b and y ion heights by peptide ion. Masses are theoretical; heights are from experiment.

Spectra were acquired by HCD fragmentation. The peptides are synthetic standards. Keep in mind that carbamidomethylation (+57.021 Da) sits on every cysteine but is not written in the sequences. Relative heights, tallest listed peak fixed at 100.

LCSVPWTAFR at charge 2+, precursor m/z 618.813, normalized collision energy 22
m/z:175.119, int:2, annotation:y(1)
m/z:274.122, int:35, annotation:b(2)
m/z:322.187, int:2, annotation:y(2)
m/z:361.154, int:13, annotation:b(3)
m/z:389.206, int:4, annotation:y(6) 2+
m/z:393.224, int:2, annotation:y(3)
m/z:460.222, int:16, annotation:b(4)
m/z:494.272, int:2, annotation:y(4)
m/z:562.271, int:9, annotation:y(9) 2+
m/z:680.352, int:2, annotation:y(5)
m/z:777.404, int:100, annotation:y(6)
m/z:876.473, int:7, annotation:y(7)
m/z:963.505, int:45, annotation:y(8)
m/z:1123.535, int:2, annotation:y(9)

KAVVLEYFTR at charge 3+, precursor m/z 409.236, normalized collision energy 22
m/z:175.119, int:7, annotation:y(1)
m/z:200.139, int:1, annotation:b(2)
m/z:212.121, int:11, annotation:y(3) 2+
m/z:256.184, int:3, annotation:b(5) 2+
m/z:276.167, int:34, annotation:y(2)
m/z:293.653, int:30, annotation:y(4) 2+
m/z:299.208, int:8, annotation:b(3)
m/z:320.705, int:4, annotation:b(6) 2+
m/z:398.276, int:80, annotation:b(4)
m/z:423.235, int:93, annotation:y(3)
m/z:511.360, int:67, annotation:b(5)
m/z:586.298, int:100, annotation:y(4)
m/z:640.403, int:57, annotation:b(6)
m/z:715.341, int:29, annotation:y(5)
m/z:803.466, int:8, annotation:b(7)

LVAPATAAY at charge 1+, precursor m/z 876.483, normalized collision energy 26
m/z:213.160, int:2, annotation:b(2)
m/z:253.118, int:2, annotation:y(2)
m/z:284.197, int:5, annotation:b(3)
m/z:381.250, int:2, annotation:b(4)
m/z:425.203, int:4, annotation:y(4)
m/z:452.287, int:7, annotation:b(5)
m/z:553.334, int:16, annotation:b(6)
m/z:593.293, int:100, annotation:y(6)
m/z:624.372, int:29, annotation:b(7)
m/z:664.330, int:36, annotation:y(7)
m/z:695.409, int:22, annotation:b(8)

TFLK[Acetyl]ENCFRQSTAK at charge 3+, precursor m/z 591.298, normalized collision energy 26
m/z:147.113, int:2, annotation:y(1)
m/z:218.150, int:1, annotation:y(2)
m/z:249.123, int:16, annotation:b(2)
m/z:362.207, int:2, annotation:b(3)
m/z:556.269, int:5, annotation:y(9) 2+
m/z:620.791, int:20, annotation:y(10) 2+
m/z:705.843, int:47, annotation:y(11) 2+
m/z:762.385, int:100, annotation:y(12) 2+
m/z:835.920, int:7, annotation:y(13) 2+
m/z:1240.574, int:1, annotation:y(10)

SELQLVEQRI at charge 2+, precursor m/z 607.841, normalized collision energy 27
m/z:217.082, int:63, annotation:b(2)
m/z:330.166, int:25, annotation:b(3)
m/z:416.262, int:22, annotation:y(3)
m/z:443.261, int:8, annotation:y(7) 2+
m/z:458.225, int:22, annotation:b(4)
m/z:499.803, int:14, annotation:y(8) 2+
m/z:545.304, int:65, annotation:y(4)
m/z:571.309, int:17, annotation:b(5)
m/z:644.373, int:90, annotation:y(5)
m/z:757.457, int:100, annotation:y(6)
m/z:885.515, int:63, annotation:y(7)
m/z:998.599, int:25, annotation:y(8)

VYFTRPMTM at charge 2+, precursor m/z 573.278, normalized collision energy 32
m/z:150.058, int:5, annotation:y(1)
m/z:251.106, int:5, annotation:y(2)
m/z:263.139, int:14, annotation:b(2)
m/z:479.199, int:4, annotation:y(4)
m/z:635.300, int:6, annotation:y(5)
m/z:667.356, int:3, annotation:b(5)
m/z:736.348, int:24, annotation:y(6)
m/z:883.416, int:100, annotation:y(7)
m/z:895.449, int:3, annotation:b(7)
m/z:996.497, int:2, annotation:b(8)
m/z:1046.480, int:22, annotation:y(8)